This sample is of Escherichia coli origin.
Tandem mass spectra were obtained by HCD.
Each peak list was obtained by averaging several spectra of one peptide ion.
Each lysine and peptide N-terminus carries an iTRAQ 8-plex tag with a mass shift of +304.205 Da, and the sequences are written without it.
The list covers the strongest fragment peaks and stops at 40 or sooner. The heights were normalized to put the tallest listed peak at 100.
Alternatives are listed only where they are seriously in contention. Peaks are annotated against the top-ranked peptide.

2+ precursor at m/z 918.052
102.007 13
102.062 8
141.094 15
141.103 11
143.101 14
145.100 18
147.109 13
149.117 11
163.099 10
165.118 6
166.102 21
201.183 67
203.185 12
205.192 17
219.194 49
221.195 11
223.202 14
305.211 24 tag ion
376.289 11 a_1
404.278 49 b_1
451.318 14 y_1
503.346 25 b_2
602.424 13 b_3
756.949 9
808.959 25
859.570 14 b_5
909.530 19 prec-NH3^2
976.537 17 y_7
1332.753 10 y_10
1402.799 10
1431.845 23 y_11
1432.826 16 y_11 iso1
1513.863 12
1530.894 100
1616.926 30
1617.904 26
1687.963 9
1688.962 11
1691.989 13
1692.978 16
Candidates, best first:
#1 VVVTRPGGEQGK (prob. 90%)
Mods: only the fixed ones
Formula: C66[13C]14H139N23[15N]2O23
Theoretical neutral mass: 1834.0886 Da
Explained intensity: 29%
Protein match: Lipopolysaccharide export system protein LptA (lptA, P0ADV1)
Residues: 72-83
Organism: Escherichia coli
Stretches of unproven order: T4-R5, P6-G11